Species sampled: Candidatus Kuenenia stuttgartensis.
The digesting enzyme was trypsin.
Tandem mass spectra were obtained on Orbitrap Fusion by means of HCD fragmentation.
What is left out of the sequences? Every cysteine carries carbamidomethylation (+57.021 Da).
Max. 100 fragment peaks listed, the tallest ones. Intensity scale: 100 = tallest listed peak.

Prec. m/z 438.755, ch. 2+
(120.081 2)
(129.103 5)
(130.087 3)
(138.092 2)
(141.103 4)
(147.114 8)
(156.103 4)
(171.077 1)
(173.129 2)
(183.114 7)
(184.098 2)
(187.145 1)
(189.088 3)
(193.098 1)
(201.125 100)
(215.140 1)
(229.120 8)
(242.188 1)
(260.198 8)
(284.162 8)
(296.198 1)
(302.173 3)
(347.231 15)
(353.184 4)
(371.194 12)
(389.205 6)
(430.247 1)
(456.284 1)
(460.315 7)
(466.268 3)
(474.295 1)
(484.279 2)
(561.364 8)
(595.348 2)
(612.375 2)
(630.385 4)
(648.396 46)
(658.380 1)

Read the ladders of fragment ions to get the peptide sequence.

The precursor ion (m/z 438.755, charge 2+) has a neutral mass of 875.495 Da.

The y ladder begins at 19.018 (water plus a proton) and is read from the C-terminus:
y1 147.114: +128.096 = K
y2 260.198: +113.084 = L/I
y3 347.231: +87.033 = S
y4 460.315: +113.084 = L/I
y5 561.364: +101.049 = T
y6 648.396: +87.032 = S
Last y ion to MH+: 228.11 = a gap, perhaps D + L/I, or E + V, or M + P

Reading, N- to C-terminus: [228.11 Da]STLSLK (unresolved stretches are given as masses). I and L are not distinguished.

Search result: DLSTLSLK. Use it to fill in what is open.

228.11: DL, 228.111 by calculation
The peptide's calculated mass is 875.496 Da.

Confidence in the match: very strong, 99%
Matched peaks:
- 147.114: y1
- 260.198: y2
- 347.231: y3
- 460.315: y4
- 561.364: y5
- 648.396: y6
- 229.120: b2
- 129.103: y1-18
- 130.087: y1-17
- 242.188: y2-18
- 630.385: y6-18
- 201.125: a2
- 430.247: parent-17^2
- 171.077: int. ST-18
- 187.145: int. TL-28
- 189.088: int. ST
- 215.140: int. TL
- 284.162: int. LST-18
- 302.173: int. LST
- 389.205: int. STLS